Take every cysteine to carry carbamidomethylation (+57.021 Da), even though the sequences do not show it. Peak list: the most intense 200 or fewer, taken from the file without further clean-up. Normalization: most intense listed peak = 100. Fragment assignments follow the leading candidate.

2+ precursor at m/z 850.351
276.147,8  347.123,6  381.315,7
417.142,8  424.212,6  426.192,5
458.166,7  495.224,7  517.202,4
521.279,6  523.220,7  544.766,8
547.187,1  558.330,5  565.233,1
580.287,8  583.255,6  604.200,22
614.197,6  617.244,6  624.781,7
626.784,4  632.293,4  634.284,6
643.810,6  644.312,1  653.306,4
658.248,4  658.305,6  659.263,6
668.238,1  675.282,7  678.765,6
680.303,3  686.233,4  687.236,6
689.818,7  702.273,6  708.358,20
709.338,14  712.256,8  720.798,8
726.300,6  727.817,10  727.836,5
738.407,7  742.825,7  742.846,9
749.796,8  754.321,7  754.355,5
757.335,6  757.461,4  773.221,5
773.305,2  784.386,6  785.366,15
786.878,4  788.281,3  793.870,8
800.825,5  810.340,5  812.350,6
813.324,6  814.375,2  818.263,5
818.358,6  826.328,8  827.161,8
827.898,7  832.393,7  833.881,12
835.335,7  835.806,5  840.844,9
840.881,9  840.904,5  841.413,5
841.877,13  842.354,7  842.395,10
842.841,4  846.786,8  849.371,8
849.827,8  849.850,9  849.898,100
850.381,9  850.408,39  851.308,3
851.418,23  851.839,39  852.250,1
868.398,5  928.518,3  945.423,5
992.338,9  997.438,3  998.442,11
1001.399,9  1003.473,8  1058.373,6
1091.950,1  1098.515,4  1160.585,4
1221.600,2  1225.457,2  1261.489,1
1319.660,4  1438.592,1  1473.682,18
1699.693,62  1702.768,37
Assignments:
ion	m/z
y6	708.36
y7 +C	868.40
y8 +E	997.44
y11++ +NGV	634.28
b5	547.19
b6 +G	604.20
b9 +VEC	992.34
y7-NH3++	426.19
b7-NH3	686.23
precursor	1699.69
Suggested sequence: DMADNGVECSVVM(+15.99)EK, probability 0.60
Observed mass: 1698.687 Da

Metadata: The sample originates from Akkermansia muciniphila ATCC BAA-835. Conditions of this sample: strain: ATCC BAA-835; treatment: monoculture; medium: BHI base medium; material: cell pellet; time: 24 h. The protease here was trypsin. Instrument for these spectra: timsTOF Pro.